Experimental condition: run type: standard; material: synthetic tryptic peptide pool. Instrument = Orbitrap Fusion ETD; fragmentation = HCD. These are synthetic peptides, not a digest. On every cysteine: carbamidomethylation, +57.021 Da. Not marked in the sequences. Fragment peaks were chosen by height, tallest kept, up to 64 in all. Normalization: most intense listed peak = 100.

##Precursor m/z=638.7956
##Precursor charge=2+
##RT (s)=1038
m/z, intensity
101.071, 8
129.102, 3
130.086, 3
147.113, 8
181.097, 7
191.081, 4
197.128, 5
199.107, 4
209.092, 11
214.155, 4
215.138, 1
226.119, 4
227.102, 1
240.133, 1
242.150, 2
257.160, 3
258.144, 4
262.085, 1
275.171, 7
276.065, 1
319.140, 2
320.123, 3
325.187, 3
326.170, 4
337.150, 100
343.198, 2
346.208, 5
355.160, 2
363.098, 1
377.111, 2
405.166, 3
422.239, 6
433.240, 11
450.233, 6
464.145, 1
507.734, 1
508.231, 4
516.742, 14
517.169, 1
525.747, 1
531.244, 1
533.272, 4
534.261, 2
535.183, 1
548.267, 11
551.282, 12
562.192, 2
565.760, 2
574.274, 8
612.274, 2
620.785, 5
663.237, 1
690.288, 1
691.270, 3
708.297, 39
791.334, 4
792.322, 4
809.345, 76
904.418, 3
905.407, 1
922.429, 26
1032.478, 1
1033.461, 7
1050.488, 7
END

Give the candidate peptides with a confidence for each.
EPQLTCDSAQK
ID confidence: 99%

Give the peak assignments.
337.150: b3-H2O
809.345: y7
708.297: y6
922.429: y8
516.742: y9-H2O++
551.282: b5-H2O
433.240: y4
548.267: y5
209.092: b2-H2O
147.113: y1
574.274: y10++
101.071: Q immonium
1050.488: y9
275.171: y2
1033.461: y9-NH3
450.233: b4-H2O
197.128: int(LT-H2O)
346.208: y3
214.155: int(QL-CO)
258.144: y2-NH3
226.119: int(PQ)
791.334: y7-H2O
792.322: y7-NH3
199.107: a2
130.086: y1-NH3
325.187: int(QLT-H2O)
691.270: y6-NH3
904.418: y8-H2O
129.102: y1-H2O
257.160: y2-H2O
355.160: b3
343.198: int(QLT)
242.150: int(QL)
377.111: int(TCD)
565.760: y10-NH3++
905.407: y8-NH3
525.747: y9++
215.138: int(LT)
276.065: int(CD)
464.145: int(TCDS)
363.098: int(CDS)
690.288: y6-H2O
531.244: y5-NH3
262.085: int(TC)
227.102: b2
1032.478: y9-H2O